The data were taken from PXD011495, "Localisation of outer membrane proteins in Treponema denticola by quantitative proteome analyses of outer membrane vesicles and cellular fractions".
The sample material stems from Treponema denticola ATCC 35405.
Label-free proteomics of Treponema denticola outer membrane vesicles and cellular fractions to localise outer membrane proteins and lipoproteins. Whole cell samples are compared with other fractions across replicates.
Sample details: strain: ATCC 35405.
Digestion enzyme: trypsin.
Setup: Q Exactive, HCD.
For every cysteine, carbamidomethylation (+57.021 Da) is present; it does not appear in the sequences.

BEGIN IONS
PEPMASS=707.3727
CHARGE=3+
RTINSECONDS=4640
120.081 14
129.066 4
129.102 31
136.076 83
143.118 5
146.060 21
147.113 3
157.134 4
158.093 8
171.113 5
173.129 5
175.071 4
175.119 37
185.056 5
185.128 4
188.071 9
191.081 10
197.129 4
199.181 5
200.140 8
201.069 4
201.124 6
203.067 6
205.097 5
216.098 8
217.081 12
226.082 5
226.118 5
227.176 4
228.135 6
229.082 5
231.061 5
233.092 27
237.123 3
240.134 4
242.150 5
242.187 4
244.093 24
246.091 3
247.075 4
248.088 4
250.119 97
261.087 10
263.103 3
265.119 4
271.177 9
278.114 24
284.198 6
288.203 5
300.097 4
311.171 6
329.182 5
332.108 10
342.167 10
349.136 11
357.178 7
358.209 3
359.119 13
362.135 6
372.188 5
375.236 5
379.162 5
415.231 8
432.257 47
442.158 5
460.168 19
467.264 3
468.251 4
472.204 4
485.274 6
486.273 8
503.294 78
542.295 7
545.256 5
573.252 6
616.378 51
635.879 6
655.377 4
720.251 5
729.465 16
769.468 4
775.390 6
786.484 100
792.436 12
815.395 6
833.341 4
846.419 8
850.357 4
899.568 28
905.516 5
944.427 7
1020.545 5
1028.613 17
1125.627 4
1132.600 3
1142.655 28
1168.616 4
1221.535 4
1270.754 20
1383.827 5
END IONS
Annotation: y8 = 786.484, a2 = 250.119, Y immonium = 136.076, y5 = 503.294, y6 = 616.378, y4 = 432.257, y1 = 175.119, y11 = 1142.655, y9 = 899.568, b2 = 278.114, internal-DQ = 244.093, y12 = 1270.754, internal-TDDQ = 460.168, y10 = 1028.613, y7 = 729.465, internal-DDQ = 359.119, internal-TD = 217.081, b2-17 = 261.087, internal-TDD = 332.108, y2-17 = 271.177, y1-17 = 158.093, y4-17 = 415.231, y5-17 = 486.273, internal-AGS = 216.098, internal-DQI = 357.178, internal-IGL = 284.198, internal-DQIK = 485.274, internal-SI = 201.124, b3-17 = 362.135, internal-DD-28 = 203.067, y12^2 = 635.879, internal-DD = 231.061, internal-KNE = 372.188, internal-SI-28 = 173.129, internal-LAGS = 329.182, b3 = 379.162, internal-QI = 242.150, internal-IG = 171.113, b6-17 = 720.251, internal-LL-28 = 199.181, y3 = 375.236, internal-IG-28 = 143.118, y13 = 1383.827, y2 = 288.203, y11-17 = 1125.627, b10 = 1221.535, internal-YT = 265.119, b7 = 850.357, internal-DDQI = 472.204, internal-LL = 227.176, internal-AG = 129.066, internal-IK = 242.187, internal-LA = 185.128, internal-LA-28 = 157.134, y3-17 = 358.209, internal-YT-28 = 237.123
Shortlist:
* NYTDDQIKNEIGLLAGSIR - firm
Mods: none | Matched intensity: 75% | Backbone bonds with an ion: 15 of 18 | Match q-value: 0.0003 | Organism: Treponema denticola